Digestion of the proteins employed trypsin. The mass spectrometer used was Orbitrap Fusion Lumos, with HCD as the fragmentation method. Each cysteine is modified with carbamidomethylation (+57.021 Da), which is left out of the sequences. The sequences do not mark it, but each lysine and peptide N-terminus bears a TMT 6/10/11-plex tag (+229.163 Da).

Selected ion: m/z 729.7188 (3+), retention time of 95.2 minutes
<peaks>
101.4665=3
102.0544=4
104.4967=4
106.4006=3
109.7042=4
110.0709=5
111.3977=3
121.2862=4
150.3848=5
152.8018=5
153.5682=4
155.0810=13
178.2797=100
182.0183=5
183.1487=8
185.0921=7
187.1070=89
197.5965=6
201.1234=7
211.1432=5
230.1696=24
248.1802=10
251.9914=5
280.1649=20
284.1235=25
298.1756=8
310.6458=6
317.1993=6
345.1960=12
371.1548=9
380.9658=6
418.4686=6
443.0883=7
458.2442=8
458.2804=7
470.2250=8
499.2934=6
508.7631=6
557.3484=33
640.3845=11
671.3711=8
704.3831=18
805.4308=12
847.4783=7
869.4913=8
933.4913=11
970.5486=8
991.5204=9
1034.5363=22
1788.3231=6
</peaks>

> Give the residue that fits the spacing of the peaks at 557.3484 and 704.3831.
The distance between the peaks is 147.0347, which fits the residue mass of methionine (M) with oxidation, 147.0354.

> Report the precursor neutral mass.
M = (m/z − 1.00728) × 3 = 2186.135 Da.

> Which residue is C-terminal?
Alanine (A)

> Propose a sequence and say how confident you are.
* DIVM[Oxidation]TQTPLSLSVSPGEPA (prob. 99%)

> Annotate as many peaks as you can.
187.1070: y2, 470.2250: y5, 345.1960: b1, 458.2804: b2, 557.3484: b3, 704.3831: b4, 805.4308: b5, 933.4913: b6, 1034.5363: b7, 640.3845: b4-64, 869.4913: b6-64, 317.1993: a1, 280.1649: int(PLS-18), 284.1235: int(PGE), 298.1756: int(PLS), 371.1548: int(SPGE), 102.0544: immonium E, 230.1696: cleaved tag

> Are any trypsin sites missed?
Zero.

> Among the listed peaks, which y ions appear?
y2 and y5.

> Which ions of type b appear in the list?
b1, b2, b3, b4, b5, b6 and b7.

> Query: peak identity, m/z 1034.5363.
m/z 1034.5363 is due to b7, that is, the first 7 residues (DIVMTQT), charge 1+.